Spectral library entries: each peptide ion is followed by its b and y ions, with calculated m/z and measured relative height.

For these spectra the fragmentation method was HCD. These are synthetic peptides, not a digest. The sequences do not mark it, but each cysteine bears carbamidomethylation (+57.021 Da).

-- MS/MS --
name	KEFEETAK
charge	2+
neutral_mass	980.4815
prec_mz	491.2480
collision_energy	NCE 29
MZ           rel. int.    label
======================================
147.11       41           y1
218.15       13           y2
258.14       14           b2
319.20       16           y3
448.24       12           y4
577.28       7            y5
724.35       100          y6
835.38       29           b7
853.39       99           y7

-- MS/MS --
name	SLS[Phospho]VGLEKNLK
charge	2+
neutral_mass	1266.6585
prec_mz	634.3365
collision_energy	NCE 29
MZ           rel. int.    label
======================================
147.11       26           y1
201.12       26           b2
260.20       6            y2
368.12       8            b3
374.24       11           y3
401.25       9            y7++
450.78       14           y8++
502.33       13           y4
534.28       24           y9++
631.38       14           y5
744.46       11           y6
801.48       100          y7
900.55       40           y8
1067.55      11           y9

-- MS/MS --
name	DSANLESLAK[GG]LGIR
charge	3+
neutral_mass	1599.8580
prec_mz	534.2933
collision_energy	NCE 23
MZ           rel. int.    label
======================================
175.12       5            y1
203.07       31           b2
274.10       4            b3
288.20       6            y2
345.22       53           y3
350.73       21           y5++
386.25       20           y6++
388.15       7            b4
442.79       6            y7++
458.31       33           y4
486.30       17           y8++
501.23       9            b5
550.82       29           y9++
572.29       9            b10++
607.37       33           y10++
628.83       5            b11++
630.27       3            b6
657.34       2            b12++
664.39       61           y11++
699.91       100          y12++
717.30       3            b7
743.42       6            y13++
771.48       14           y6
830.39       2            b8
884.57       3            y7
901.43       5            b9
971.60       8            y8
1100.64      4            y9
1143.56      3            b10